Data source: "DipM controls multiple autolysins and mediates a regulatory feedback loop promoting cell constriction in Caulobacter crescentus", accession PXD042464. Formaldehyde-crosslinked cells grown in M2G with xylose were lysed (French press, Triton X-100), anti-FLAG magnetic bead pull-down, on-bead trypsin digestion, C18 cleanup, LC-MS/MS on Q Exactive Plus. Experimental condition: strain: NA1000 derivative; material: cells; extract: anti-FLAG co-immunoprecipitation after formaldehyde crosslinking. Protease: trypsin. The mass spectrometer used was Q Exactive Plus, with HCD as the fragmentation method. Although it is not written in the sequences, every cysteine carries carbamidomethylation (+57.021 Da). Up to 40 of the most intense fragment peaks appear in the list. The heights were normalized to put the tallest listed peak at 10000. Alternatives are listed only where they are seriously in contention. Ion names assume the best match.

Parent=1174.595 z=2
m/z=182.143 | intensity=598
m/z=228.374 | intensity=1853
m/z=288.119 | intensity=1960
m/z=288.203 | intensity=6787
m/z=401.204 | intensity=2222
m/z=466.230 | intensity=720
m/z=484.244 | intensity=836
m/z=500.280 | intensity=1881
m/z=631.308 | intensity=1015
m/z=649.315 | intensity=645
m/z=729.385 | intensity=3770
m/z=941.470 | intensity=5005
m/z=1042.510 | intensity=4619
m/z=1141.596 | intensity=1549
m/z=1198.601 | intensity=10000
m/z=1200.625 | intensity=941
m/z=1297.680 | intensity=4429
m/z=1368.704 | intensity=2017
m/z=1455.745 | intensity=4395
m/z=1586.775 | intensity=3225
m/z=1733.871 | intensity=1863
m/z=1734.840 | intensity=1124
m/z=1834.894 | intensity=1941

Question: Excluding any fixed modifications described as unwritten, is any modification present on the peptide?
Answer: No, none to report.

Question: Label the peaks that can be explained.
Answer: 288.119: int(SEA); 288.203: y2; 401.204: b4; 500.280: y4; 729.385: y6; 941.470: y8; 1042.510: y9; 1141.596: y10; 1198.601: y11; 1297.680: y12; 1368.704: y13; 1455.745: y14; 1586.775: y15; 1733.871: y16; 1834.894: y17

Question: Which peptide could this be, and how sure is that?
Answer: ISEALTFMSAVGVTPDTQPDLR
Match confidence: 99%

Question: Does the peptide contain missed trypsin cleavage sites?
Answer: Missed sites: 0.

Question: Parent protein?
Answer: Phospho-2-dehydro-3-deoxyheptonate aldolase (CCNA_02385, A0A0H3CBY3), residues 207 to 228.

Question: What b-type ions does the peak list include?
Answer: b4.

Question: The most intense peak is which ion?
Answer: You are looking at y11 at m/z 1198.601, which corresponds to the last 11 residues (GVTPDTQPDLR), charge 1+.